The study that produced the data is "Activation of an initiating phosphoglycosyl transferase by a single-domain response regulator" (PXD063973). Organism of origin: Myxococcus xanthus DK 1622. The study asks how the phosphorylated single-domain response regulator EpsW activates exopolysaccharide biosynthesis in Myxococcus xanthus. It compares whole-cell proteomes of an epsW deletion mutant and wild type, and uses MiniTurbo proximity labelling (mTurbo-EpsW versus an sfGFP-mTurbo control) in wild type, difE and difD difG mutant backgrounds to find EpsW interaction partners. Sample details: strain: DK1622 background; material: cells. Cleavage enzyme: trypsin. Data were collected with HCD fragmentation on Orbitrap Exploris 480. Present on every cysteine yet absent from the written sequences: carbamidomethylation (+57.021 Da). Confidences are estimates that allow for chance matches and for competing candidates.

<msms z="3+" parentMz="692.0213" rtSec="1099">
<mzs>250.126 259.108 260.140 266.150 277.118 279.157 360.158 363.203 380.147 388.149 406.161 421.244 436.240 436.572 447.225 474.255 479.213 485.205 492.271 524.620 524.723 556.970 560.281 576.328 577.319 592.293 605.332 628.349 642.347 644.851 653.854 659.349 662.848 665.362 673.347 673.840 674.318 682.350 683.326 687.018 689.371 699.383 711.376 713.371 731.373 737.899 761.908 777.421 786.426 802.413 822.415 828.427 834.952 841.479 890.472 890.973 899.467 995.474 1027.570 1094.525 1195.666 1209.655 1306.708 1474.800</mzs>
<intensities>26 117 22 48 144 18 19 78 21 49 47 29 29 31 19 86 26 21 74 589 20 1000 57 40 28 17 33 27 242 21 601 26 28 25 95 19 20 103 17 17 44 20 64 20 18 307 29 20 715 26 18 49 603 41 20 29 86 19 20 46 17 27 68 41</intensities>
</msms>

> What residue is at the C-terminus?
Lysine (K)

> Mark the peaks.
474.255 (y4), 642.347 (y6), 841.479 (y8), 421.244 (y8^2), 1209.655 (y12), 605.332 (y12^2), 1306.708 (y13), 653.854 (y13^2), 689.371 (y14^2), 1474.800 (y15), 737.899 (y15^2), 786.426 (y16^2), 834.952 (y17^2), 556.970 (y17^3), 899.467 (y18^2), 277.118 (b2), 406.161 (b3), 644.851 (y13-18^2), 777.421 (y16-18^2), 890.472 (y18-18^2), 259.108 (b2-18), 388.149 (b3-18), 485.205 (b4-18), 266.150 (int PPA), 363.203 (int PPPA), 890.973 (y18-18^2 M+1)

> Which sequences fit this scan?
EFEPPPAPPAAEAKPAPETK (prob. 99%)